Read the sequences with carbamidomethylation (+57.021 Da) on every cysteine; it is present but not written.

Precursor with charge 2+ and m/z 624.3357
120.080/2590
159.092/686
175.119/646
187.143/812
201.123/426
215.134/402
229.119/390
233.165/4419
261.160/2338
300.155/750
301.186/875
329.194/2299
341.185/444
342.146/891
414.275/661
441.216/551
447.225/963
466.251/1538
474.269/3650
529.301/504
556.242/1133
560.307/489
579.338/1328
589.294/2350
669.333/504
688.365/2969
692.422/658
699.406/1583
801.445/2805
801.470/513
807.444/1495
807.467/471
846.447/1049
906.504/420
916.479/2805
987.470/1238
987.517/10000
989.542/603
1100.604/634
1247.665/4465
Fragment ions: 120.080 = F immonium, 175.119 = y1, 201.123 = internal DL-CO, 229.119 = internal DL, 233.165 = a2, 261.160 = b2, 300.155 = internal LAD, 447.225 = b4, 474.269 = y4, 560.307 = b5, 589.294 = y5, 688.365 = y6, 801.445 = y7, 916.479 = y8, 987.517 = y9, 1100.604 = y10, 1247.665 = precursor
Top hit: FLADLVDGIER
Confidence in the match: tentative
Close rivals: FLADLVDGLER - tentative
Observed mass: 1246.657 Da

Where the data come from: Sample source (organism): Schistosoma haematobium. Experimental condition: strain: Egyptian strain. The digest was prepared with trypsin. Acquisition instrument: TripleTOF 5600.